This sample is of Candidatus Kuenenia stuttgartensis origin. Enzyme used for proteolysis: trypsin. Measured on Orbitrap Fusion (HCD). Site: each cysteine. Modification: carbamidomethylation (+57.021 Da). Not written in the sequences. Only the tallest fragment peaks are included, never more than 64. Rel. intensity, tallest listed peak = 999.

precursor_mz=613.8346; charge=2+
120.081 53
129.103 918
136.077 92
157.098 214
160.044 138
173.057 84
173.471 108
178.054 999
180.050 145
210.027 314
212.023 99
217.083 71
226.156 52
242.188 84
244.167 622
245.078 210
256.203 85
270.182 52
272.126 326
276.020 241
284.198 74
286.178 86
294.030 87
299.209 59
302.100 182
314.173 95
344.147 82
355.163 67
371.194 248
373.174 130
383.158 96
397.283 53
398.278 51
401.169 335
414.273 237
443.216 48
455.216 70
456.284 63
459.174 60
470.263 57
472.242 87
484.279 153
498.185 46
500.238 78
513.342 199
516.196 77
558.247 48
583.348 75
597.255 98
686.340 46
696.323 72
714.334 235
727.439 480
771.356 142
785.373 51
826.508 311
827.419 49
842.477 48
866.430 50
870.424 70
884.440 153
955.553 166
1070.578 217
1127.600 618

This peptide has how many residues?
Peptide length = 12 residues.

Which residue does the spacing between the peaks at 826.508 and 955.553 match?
For a gap of 129.045, the match is glutamate (E), with residue mass 129.043.

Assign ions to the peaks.
244.167 y2+ +KP, 414.273 y4+ +GI, 513.342 y5+ +V, 727.439 y7+ +DV, 826.508 y8+ +V, 955.553 y9+ +E, 1070.578 y10+ +D, 1127.600 y11+ +G, 157.098 b2+ +VG, 272.126 b3+ +D, 401.169 b4+ +E, 500.238 b5+ +V, 714.334 b7+ +DV, 870.424 b9+ +VG, 226.156 y2-H2O+, 383.158 b4-H2O+, 597.255 b6-H2O+, 696.323 b7-H2O+, 129.103 a2+, 373.174 a4+, 472.242 a5+, 686.340 a7+, 173.057 int GD, 217.083 int DE-CO, 242.188 int IK, 245.078 int DE, 270.182 int VGI, 299.209 int GIK, 302.100 int GDE, 314.173 int VDV, 344.147 int DEV, 371.194 int DVVG, 398.278 int VGIK, 443.216 int EVDV, 459.174 int DEVD

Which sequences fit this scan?
VGDEVDVVGIKP 99%

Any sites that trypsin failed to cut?
None were missed.